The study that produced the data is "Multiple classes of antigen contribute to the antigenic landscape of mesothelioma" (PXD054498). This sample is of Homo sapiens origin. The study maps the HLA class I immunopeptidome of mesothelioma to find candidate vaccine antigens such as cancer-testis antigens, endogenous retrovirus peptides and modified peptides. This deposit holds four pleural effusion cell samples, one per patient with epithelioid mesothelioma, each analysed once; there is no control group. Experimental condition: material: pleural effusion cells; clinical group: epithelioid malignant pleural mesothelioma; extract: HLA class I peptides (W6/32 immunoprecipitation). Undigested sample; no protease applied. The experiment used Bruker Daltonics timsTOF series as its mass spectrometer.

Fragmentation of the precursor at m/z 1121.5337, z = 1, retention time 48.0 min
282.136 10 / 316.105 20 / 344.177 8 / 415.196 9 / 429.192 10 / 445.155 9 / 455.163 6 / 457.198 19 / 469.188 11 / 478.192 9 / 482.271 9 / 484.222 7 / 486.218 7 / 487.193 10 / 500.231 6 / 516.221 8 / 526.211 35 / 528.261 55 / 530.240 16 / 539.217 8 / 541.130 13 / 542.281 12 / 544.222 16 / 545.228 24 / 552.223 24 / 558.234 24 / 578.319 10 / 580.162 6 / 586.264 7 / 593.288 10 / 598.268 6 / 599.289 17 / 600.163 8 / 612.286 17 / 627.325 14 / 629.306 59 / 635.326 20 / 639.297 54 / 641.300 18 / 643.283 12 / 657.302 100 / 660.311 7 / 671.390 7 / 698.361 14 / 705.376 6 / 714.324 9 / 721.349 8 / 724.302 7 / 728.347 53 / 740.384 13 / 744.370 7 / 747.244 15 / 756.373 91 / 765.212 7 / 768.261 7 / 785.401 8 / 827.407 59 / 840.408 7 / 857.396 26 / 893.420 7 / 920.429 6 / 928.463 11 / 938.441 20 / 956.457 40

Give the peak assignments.
int(ADEL) at 429.192; a5 at 516.221; b5-H2O at 526.211; b5 at 544.222; y5 at 578.319; a6 at 629.306; b6-H2O at 639.297; b6 at 657.302; b7 at 756.373; b8 at 827.407; y8 at 893.420; a9 at 928.463; b9-H2O at 938.441; b9 at 956.457

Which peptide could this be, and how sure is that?
#1 EVADELVAEF (99%)

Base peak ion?
The annotation at m/z 657.302 is b6, which stands for the first 6 residues (EVADEL), charge 1+.

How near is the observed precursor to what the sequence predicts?
The calculated value is m/z 1121.5361, and the resulting error is -2.1 ppm.